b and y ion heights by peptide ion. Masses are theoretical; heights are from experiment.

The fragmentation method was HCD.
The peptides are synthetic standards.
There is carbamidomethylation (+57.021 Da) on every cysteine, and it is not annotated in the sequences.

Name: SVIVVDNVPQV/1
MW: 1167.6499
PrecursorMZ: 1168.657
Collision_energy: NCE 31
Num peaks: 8
187.1077 11 b2
246.1448 13 y2
300.1918 100 b3
343.1976 95 y3
399.2602 100 b4
498.3286 37 b5
727.3985 36 b7
826.4669 76 b8

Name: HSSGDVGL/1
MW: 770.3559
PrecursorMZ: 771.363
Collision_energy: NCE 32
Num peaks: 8
225.0982 99 b2
288.1918 11 y3
312.1302 8 b3
369.1517 14 b4
484.1786 100 b5
583.2471 76 b6
634.3043 8 y7
640.2686 25 b7

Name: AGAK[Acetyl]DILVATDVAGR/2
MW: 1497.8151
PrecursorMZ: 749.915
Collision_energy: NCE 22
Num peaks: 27
175.1190 1 y1
200.1030 2 b3
232.1404 12 y2
303.1775 12 y3
370.2085 22 b4
402.2459 6 y4
485.2354 24 b5
517.2729 14 y5
598.3195 37 b6
618.3206 33 y6
650.3670 14 y12(2+)
685.8856 10 y13(2+)
689.3577 100 y7
711.4036 39 b7
714.3963 1 y14(2+)
788.4261 70 y8
810.4720 50 b8
881.5091 19 b9
901.5101 74 y9
982.5568 5 b10
1014.5942 24 y10
1097.5837 3 b11
1129.6212 42 y11
1196.6521 4 b12
1267.6892 7 b13
1299.7267 1 y12
1324.7107 1 b14

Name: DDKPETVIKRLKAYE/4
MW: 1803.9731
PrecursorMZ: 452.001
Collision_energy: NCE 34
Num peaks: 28
148.0604 67 y1
231.0612 13 b2
293.1294 2 b5(2+)
311.1237 25 y2
340.8782 5 y8(3+)
343.6532 3 b6(2+)
359.1561 5 b3
373.9010 7 y9(3+)
382.1609 3 y3
390.2242 5 y6(2+)
407.5836 9 y10(3+)
454.2716 23 y7(2+)
456.2089 2 b4
482.9487 67 y12(3+)
498.9595 2 b13(3+)
510.8137 100 y8(2+)
525.6470 24 y13(3+)
560.3478 45 y9(2+)
563.9893 11 y14(3+)
585.2515 11 b5
610.8717 34 y10(2+)
675.3930 13 y11(2+)
686.2991 9 b6
723.9194 45 y12(2+)
779.4410 4 y6
785.3676 1 b7
907.5359 5 y7
1020.6201 4 y8

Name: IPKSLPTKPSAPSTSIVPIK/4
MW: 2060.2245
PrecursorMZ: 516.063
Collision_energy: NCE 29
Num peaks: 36
147.1128 18 y1
179.1284 2 y3(2+)
211.1441 16 b2
228.6627 4 y4(2+)
260.1969 7 y2
285.2047 2 y5(2+)
328.7207 3 y6(2+)
339.2391 8 b3
357.2496 100 y3
379.2445 3 y7(2+)
406.5799 4 b12(3+)
426.2711 14 b4
433.2789 4 b8(2+)
435.5906 2 b13(3+)
456.3181 62 y4
471.2870 7 y9(2+)
525.3213 1 b10(2+)
539.3552 23 b5
560.8398 73 b11(2+)
569.4021 32 y5
609.3663 2 b12(2+)
639.0469 2 b19(3+)
652.8823 18 b13(2+)
656.4341 54 y6
703.4061 6 b14(2+)
737.4556 5 b7
746.9221 14 b15(2+)
757.4818 19 y7
761.9456 2 y15(2+)
803.4642 3 b16(2+)
844.5139 17 y8
852.9984 3 b17(2+)
862.0037 2 y17(2+)
865.5505 3 b8
941.5666 2 y9
1120.6725 3 b11

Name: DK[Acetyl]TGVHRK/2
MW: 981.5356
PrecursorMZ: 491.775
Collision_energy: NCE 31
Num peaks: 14
147.1128 17 y1
286.1397 44 b2
303.2139 15 y2
349.2088 16 y6(2+)
387.1874 17 b3
418.7223 10 b7(2+)
434.2616 36 y7(2+)
440.2728 20 y3
444.2089 5 b4
539.3412 5 y4
543.2773 3 b5
596.3627 57 y5
697.4104 100 y6
836.4373 4 b7

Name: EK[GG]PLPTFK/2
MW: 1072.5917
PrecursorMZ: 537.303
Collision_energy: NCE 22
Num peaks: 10
147.1128 3 y1
294.1812 2 y2
372.1878 29 b2
395.2289 2 y3
472.7818 3 y7(2+)
492.2816 23 y4
582.3246 2 b4
605.3657 1 y5
702.4185 100 y6
927.4935 1 b7

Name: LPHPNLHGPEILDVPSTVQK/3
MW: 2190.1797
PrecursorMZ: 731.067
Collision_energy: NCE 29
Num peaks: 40
147.1128 12 y1
211.1441 12 b2
275.1714 18 y2
330.1898 16 y6(2+)
348.2030 31 b3
374.2398 6 y3
405.2245 2 b7(2+)
433.7352 5 b8(2+)
475.2875 4 y4
482.2616 1 b9(2+)
546.7829 44 b10(2+)
559.2987 2 b5
562.3195 5 y5
603.3250 46 b11(2+)
659.3723 100 y6
659.8669 15 b12(2+)
663.3692 8 y12(2+)
672.3828 6 b6
691.8799 4 y13(2+)
717.3804 55 b13(2+)
758.4407 26 y7
760.4094 9 y14(2+)
766.9146 31 b14(2+)
809.4417 18 b7
816.9514 1 y15(2+)
866.4631 9 b8
873.4677 51 y8
873.9729 4 y16(2+)
909.4809 2 b17(2+)
922.4993 56 y17(2+)
986.5517 36 y9
991.0287 18 y18(2+)
1039.5551 1 y19(2+)
1092.5585 4 b10
1099.6357 10 y10
1205.6426 4 b11
1228.6783 2 y11
1325.7311 4 y12
1382.7526 5 y13
1532.8220 4 b14

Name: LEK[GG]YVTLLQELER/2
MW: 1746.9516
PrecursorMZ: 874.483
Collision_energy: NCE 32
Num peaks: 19
175.1190 8 y1
304.1616 5 y2
417.2456 6 y3
485.2718 36 b3
546.2882 8 y4
648.3351 11 b4
674.3468 21 y5
747.4036 9 b5
753.4197 14 y11(2+)
787.4308 35 y6
817.9410 2 y12(2+)
848.4512 2 b6
900.5149 27 y7
961.5353 5 b7
1001.5626 100 y8
1074.6194 2 b8
1100.6310 75 y9
1263.6943 76 y10
1505.8323 7 y11

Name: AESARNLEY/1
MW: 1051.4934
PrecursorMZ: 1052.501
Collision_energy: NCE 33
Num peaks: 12
201.0870 9 b2
288.1190 13 b3
311.1237 2 y2
359.1561 5 b4
515.2573 54 b5
538.2507 3 y4
629.3002 24 b6
694.3519 7 y5
742.3842 15 b7
765.3890 9 y6
852.4210 100 y7
871.4268 76 b8

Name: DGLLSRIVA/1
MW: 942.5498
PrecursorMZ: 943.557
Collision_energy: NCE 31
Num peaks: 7
286.1397 11 b3
399.2238 5 b4
545.3406 2 y5
642.3569 13 b6
755.4410 3 b7
828.5302 100 y8
854.5094 9 b8

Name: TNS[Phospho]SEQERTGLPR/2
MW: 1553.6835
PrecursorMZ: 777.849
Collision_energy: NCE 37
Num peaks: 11
175.1190 79 y1
216.0979 26 b2
272.1717 98 y2
350.2166 47 y6(2+)
385.2558 13 y3
414.7379 7 y7(2+)
442.2773 45 y4
478.7672 92 y8(2+)
543.3250 72 y5
586.8046 100 y10(2+)
699.4260 18 y6